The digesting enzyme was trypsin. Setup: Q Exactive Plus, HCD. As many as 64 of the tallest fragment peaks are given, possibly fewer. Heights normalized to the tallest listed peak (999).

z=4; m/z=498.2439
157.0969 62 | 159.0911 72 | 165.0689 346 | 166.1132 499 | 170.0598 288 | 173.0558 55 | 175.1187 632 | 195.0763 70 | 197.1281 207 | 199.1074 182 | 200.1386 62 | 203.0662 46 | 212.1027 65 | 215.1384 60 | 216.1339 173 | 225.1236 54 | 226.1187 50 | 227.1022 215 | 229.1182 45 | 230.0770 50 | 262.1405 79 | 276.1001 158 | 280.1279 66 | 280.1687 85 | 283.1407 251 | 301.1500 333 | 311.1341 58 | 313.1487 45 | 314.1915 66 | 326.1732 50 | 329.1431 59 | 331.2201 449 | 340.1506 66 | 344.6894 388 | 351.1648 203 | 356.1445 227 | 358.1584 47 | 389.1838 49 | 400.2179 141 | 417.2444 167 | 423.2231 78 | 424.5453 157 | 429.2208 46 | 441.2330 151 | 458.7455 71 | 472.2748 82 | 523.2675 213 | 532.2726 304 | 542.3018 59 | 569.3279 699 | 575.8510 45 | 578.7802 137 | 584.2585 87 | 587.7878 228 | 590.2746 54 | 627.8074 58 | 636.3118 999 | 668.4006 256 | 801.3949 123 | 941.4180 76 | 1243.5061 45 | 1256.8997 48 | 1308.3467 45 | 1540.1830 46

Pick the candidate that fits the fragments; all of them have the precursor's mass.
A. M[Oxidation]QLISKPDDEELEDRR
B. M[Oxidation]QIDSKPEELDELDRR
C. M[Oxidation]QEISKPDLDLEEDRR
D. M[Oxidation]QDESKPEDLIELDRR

B. The b and y ion matches total 7 for A, 13 for B, 5 for C and 6 for D.

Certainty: 99%
Explained peaks: 166.1132 -> y2^2; 175.1187 -> y1; 199.1074 -> int(PE-CO); 203.0662 -> int(DS); 212.1027 -> b2-CH4SO; 216.1339 -> int(SK); 227.1022 -> int(PE); 229.1182 -> int(ID); 276.1001 -> b2; 280.1687 -> y4^2; 314.1915 -> y2-NH3; 331.2201 -> y2; 340.1506 -> int(ELD-H2O); 344.6894 -> y5^2; 351.1648 -> b6-H2O^2; 356.1445 -> int(PEE); 358.1584 -> int(ELD); 389.1838 -> b3; 424.5453 -> y10^3; 429.2208 -> y3-NH3; 458.7455 -> y7^2; 523.2675 -> y8^2; 542.3018 -> y4-NH3; 578.7802 -> y9-H2O^2; 584.2585 -> int(PEELD); 587.7878 -> y9^2; 627.8074 -> y10-NH3^2; 636.3118 -> y10^2; 801.3949 -> y13^2